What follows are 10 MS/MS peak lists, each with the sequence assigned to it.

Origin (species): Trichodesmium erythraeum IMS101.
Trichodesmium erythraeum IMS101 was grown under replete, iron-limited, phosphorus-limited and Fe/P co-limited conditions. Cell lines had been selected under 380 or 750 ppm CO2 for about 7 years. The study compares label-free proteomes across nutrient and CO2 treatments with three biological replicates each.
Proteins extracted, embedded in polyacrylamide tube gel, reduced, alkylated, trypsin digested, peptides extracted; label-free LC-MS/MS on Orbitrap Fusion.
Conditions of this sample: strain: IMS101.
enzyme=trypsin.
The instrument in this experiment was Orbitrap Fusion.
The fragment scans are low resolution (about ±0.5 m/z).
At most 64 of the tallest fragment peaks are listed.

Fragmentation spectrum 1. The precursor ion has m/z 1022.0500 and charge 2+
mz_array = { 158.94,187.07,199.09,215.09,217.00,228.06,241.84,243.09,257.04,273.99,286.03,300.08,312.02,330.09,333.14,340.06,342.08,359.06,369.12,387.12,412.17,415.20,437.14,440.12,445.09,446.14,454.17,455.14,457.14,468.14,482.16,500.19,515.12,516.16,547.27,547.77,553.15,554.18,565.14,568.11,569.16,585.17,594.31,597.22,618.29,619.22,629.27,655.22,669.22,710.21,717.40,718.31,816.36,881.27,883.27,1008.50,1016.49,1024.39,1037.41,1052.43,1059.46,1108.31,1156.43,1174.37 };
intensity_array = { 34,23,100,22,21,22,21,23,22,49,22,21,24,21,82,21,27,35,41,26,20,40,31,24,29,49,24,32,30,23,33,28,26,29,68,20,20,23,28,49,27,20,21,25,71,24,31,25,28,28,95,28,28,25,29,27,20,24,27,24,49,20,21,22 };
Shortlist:
#1 LIGDTLEQNGWVVATLWK, 90%
Fragment ions: y2 (333.14) | y3 (446.14) | y4 (547.27) | y5 (618.29) | y6 (717.40) | y7 (816.36) | y9 (1059.46) | b5 (500.19) | b5-H2O (482.16) | b10-NH3 (1024.39) | a2 (199.09) | imm W (158.94) | y5+i (619.22) | y6+i (718.31)

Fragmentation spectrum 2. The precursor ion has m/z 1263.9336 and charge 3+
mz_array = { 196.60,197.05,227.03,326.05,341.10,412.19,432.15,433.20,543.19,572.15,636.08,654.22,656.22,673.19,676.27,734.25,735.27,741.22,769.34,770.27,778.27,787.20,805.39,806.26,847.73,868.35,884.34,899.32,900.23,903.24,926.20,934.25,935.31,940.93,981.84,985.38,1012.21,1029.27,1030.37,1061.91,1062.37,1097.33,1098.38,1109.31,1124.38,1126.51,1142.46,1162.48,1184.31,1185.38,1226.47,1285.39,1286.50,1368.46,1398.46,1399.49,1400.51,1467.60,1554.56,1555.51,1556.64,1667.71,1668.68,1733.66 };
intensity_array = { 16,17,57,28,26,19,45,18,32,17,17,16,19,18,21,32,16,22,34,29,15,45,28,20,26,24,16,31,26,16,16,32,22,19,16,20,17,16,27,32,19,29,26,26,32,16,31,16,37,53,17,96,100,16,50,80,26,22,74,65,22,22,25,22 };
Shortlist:
#1 VPEPGSSVDEDGGKLPENVTDIGVLTSYEEEDSIGR, 90%
Fragment ions: y4 (432.15) | y6 (676.27) | y8 (934.25) | y9 (1097.33) | y10 (1184.31) | y11 (1285.39) | y12 (1398.46) | y14 (1554.56) | y14^2 (778.27) | y15 (1667.71) | y21^2 (1162.48) | b2 (197.05) | b3 (326.05) | b7 (654.22) | b9 (868.35) | b13 (1226.47) | b15 (1467.60) | b15^2 (734.25) | b17^2 (847.73) | b21^2 (1061.91) | y7-H2O (787.20) | b7-H2O (636.08) | b22-H2O^2 (1109.31) | y4+i (433.20) | y8+i (935.31) | y14+i (1555.51) | y15+i (1668.68)

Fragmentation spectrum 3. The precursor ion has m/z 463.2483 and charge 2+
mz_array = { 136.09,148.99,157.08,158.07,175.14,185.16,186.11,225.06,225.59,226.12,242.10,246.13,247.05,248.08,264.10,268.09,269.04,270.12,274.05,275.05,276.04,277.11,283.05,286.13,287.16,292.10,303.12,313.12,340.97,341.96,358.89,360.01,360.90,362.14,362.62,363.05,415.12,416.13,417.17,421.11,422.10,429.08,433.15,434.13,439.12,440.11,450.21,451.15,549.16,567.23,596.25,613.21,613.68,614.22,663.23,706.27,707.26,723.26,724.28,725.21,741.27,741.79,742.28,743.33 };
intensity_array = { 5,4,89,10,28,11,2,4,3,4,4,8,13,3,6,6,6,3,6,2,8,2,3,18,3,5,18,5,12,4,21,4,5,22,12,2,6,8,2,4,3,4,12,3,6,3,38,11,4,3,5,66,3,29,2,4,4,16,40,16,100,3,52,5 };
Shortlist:
#1 AIQYFQR, 99%
Fragment ions: y1 (175.14) | y2 (303.12) | y3 (450.21) | y4 (613.21) | y5 (741.27) | b2 (185.16) | b3 (313.12) | y2-NH3 (286.13) | y3-NH3 (433.15) | y4-NH3 (596.25) | y5-NH3 (724.28) | a2 or y1-H2O (157.08) | a6 or y5-H2O (723.26) | imm Y (136.09) | y3-NH3+i (434.13) | y3+i (451.15) | y5-NH3+i (725.21)

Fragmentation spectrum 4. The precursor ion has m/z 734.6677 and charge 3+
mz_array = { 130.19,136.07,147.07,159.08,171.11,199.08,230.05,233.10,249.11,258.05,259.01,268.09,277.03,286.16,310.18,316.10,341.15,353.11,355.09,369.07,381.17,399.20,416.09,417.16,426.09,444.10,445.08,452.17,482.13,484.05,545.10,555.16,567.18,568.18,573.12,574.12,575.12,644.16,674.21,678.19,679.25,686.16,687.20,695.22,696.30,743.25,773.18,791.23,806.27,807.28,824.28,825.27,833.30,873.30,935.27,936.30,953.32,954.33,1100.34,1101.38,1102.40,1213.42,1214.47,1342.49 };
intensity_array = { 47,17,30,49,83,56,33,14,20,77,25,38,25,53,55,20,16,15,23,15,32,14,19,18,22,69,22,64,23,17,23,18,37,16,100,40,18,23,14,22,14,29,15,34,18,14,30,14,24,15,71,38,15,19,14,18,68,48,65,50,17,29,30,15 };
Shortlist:
#1 VVSMPC[Carbamidomethyl]WELFEEQDAAYK, 99%
Fragment ions: y1 (147.07) | y2 (310.18) | y3 (381.17) | y4 (452.17) | y5 (567.18) | y6 (695.22) | y7 (824.28) | y8 (953.32) | y9 (1100.34) | y10 (1213.42) | y11 (1342.49) | b2 (199.08) | b3 (286.16) | b6 (674.21) | y6-NH3 (678.19) | y7-H2O (806.27) | y8-H2O (935.27) | y8-NH3 (936.30) | b3-H2O (268.09) | b4-H2O (399.20) | a2 (171.11) | a3 (258.05) | imm Y (136.07) | imm W (159.08) | y5+i (568.18) | y6+i (696.30) | y7+i (825.27) | y8+i (954.33) | y9+i (1101.38)

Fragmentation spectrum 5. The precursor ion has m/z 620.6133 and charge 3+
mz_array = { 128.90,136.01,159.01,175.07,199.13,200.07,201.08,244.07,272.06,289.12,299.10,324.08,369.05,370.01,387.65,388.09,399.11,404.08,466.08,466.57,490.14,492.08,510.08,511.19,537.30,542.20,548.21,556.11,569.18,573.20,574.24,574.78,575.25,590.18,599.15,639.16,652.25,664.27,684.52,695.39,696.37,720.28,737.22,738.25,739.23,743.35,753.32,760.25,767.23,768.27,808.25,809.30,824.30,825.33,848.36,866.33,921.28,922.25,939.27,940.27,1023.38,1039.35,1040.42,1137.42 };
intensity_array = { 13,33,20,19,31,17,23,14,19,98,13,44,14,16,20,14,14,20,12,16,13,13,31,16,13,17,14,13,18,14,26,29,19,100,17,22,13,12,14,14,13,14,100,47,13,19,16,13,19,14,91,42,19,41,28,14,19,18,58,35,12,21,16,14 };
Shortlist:
#1 WHWEQGDIAFWDNR, 99%
Fragment ions: y1 (175.07) | y2 (289.12) | y3 (404.08) | y4 (590.18) | y5 (737.22) | y5^2 (369.05) | y6 (808.25) | b2 (324.08) | b3 (510.08) | b4 (639.16) | b5 (767.23) | b6 (824.30) | b7 (939.27) | y2-NH3 (272.06) | b3-H2O (492.08) | y7 or b7-H2O (921.28) | imm W (159.01) | y5+i (738.25) | y6+i (809.30) | b7+i (940.27)

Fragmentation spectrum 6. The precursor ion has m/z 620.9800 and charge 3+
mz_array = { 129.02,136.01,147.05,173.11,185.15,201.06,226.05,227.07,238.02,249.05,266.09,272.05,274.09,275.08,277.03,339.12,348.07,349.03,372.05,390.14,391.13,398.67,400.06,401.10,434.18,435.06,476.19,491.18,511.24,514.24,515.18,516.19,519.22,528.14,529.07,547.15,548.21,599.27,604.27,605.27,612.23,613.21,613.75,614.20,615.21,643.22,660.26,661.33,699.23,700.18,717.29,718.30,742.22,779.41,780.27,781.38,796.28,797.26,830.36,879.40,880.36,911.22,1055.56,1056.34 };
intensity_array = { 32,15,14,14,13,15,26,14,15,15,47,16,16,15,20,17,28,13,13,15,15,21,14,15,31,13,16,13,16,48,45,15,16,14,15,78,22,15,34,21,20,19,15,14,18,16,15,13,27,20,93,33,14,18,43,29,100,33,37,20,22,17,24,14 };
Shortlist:
#1 LYSHPGSLIPYDQGGTR, 85%
#2 other, 15%
Fragment ions: y4 (390.14) | y7 (796.28) | y7^2 (398.67) | y11^2 (604.27) | b2 (277.03) | b7 (742.22) | y7-NH3 (779.41) | imm Y (136.01) | y7+i (797.26)

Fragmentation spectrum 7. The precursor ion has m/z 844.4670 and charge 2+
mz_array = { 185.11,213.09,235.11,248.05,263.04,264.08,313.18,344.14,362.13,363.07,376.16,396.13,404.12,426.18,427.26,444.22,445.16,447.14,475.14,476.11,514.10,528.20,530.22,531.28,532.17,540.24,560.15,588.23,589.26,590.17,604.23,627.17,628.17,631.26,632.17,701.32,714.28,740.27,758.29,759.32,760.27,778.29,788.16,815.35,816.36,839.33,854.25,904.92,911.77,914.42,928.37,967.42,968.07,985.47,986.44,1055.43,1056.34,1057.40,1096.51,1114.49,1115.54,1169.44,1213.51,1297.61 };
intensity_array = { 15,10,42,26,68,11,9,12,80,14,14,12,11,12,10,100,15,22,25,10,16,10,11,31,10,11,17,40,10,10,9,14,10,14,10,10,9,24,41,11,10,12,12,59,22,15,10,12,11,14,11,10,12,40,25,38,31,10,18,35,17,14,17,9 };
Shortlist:
#1 DFVLVEGLGGLGSPVTK, 99%
Fragment ions: y2 (248.05) | y4 (444.22) | y5 (531.28) | y6 (588.23) | y7 (701.32) | y8 (758.29) | y9 (815.35) | y10 (928.37) | y11 (985.47) | y12 (1114.49) | y13 (1213.51) | b2 (263.04) | b3 (362.13) | b4 (475.14) | b7 (760.27) | y4-H2O (426.18) | y11-H2O (967.42) | y12-H2O (1096.51) | b3-H2O (344.14) | a2 (235.11) | a4 (447.14) | b3+i (363.07) | y4+i (445.16) | b4+i (476.11) | y5+i (532.17) | y6+i (589.26) | y8+i (759.32) | y9+i (816.36) | y11+i (986.44) | y12+i (1115.54)

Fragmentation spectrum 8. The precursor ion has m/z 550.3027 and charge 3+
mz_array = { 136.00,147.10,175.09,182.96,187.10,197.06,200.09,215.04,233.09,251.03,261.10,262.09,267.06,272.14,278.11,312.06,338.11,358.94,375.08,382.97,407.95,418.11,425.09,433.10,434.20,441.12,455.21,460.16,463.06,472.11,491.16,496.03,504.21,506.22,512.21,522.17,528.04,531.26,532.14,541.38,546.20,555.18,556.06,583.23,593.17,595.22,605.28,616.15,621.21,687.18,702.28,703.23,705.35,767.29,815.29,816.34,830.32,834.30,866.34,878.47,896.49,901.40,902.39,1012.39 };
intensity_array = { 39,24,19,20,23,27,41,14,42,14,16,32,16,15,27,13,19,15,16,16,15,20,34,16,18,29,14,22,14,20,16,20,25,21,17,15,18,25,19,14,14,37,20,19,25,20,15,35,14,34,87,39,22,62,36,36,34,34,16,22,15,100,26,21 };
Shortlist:
#1 SPDVELLQAIAHEVK, 90%
Fragment ions: y1 (147.10) | y3 (375.08) | y4 (512.21) | y5 (583.23) | y7 (767.29) | b5 (528.04) | b13^2 (702.28) | a3 (272.14)

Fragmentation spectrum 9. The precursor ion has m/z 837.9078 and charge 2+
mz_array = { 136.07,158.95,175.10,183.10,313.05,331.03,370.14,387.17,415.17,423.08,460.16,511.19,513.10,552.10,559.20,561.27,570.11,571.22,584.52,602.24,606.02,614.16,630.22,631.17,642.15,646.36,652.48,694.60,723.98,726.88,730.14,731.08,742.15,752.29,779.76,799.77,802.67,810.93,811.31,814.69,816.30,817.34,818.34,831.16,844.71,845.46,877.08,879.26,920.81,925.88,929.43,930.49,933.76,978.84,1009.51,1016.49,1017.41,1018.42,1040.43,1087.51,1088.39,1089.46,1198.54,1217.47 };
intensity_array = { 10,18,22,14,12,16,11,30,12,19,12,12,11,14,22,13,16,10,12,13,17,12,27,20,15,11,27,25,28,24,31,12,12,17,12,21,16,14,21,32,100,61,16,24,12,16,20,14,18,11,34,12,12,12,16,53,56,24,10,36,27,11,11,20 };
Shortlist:
#1 AGTGGDEASIWAGDLVR, 99%
Fragment ions: y1 (175.10) | y3 (387.17) | y5 (559.20) | y6 (630.22) | y7 (816.30) | y8 (929.43) | y9 (1016.49) | y10 (1087.51) | y3-NH3 (370.14) | y11-H2O (1198.54) | b7-H2O (570.11) | a11 (1017.41) | imm W (158.95) | y7+i (817.34) | y8+i (930.49) | y10+i (1088.39)

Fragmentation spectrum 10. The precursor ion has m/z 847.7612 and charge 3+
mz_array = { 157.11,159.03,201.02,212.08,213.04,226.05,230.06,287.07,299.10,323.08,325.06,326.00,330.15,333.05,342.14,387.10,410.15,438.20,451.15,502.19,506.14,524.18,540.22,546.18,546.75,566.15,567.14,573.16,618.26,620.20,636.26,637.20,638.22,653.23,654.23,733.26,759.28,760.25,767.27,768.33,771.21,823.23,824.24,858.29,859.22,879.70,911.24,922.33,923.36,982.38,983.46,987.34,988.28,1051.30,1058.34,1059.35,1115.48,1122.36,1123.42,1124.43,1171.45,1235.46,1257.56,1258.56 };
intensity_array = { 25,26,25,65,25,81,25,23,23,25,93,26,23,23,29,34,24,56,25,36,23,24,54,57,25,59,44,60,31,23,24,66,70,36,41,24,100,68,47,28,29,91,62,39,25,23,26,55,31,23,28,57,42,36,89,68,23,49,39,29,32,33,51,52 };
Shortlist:
#1 TNPQVISLEPNLLAEVWADM[Oxidation]ER, 99%
Fragment ions: y3 (451.15) | y3^2 (226.05) | y4 (566.15) | y5 (637.20) | y6 (823.23) | y7 (922.33) | y8 (1051.30) | y9 (1122.36) | y10 (1235.46) | y10^2 (618.26) | y19^2 (1115.48) | b5 (540.22) | b6 (653.23) | b9 (982.38) | b12^2 (654.23) | y2-NH3 (287.07) | y5-NH3 (620.20) | b6-NH3 (636.26) | y1-H2O or b3^2 (157.11) | imm W (159.03) | y6+i (824.24) | y7+i (923.36) | y9+i (1123.42)